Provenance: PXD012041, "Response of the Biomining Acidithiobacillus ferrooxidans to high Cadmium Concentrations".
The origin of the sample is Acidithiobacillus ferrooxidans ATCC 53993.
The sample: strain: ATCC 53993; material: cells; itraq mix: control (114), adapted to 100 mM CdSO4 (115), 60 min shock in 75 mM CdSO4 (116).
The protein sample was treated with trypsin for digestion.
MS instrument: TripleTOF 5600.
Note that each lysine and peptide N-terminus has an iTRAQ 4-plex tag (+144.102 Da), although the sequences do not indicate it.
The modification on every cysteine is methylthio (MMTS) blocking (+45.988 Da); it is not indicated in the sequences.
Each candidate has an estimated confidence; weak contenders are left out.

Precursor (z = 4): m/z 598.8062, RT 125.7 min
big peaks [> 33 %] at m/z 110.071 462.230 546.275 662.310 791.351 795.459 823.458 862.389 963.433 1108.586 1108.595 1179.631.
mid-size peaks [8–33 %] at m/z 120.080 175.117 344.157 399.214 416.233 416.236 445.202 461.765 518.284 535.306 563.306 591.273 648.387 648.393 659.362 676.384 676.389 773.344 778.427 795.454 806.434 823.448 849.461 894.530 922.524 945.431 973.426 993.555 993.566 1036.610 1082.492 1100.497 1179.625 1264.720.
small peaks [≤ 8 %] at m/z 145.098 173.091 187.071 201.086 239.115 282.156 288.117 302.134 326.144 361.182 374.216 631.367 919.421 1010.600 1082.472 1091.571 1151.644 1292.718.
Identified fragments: 110.071: immonium H, 120.080: immonium F, 145.098: int TA-CO, 173.091: int TA, 175.117: y1, 187.071: int AD, 201.086: int AE, 239.115: int HT, 282.156: b3++, 288.117: int ETG, 302.134: int TAE, 344.157: y3-NH3, 361.182: y3, 399.214: b2-NH3, 416.236: b2, 445.202: y4-NH3, 461.765: b6++, 462.230: y4, 535.306: a3, 546.275: b3-NH3, 563.306: b3, 591.273: y5, 648.393: a4, 659.362: b4-NH3, 662.310: y6, 676.389: b4, 773.344: y7-H2O, 791.351: y7, 795.459: a5, 806.434: b5-NH3, 823.458: b5, 862.389: y8, 894.530: a6, 922.524: b6, 945.431: y9-H2O, 963.433: y9, 993.566: b7, 1082.492: y10-H2O, 1091.571: b8-NH3, 1100.497: y10, 1108.595: b8, 1179.625: b9, 1264.720: a10, 1292.718: b10
Proposed peptide: DRFLFVADAIHTAEAETGER (99%)
Modifications: only the fixed ones | Monoisotopic mass: 2391.1941 Da | Precursor mass error: +0.7 ppm | Explained intensity: 73% | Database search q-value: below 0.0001 | Order taken from the database: D1-R2, G18-E19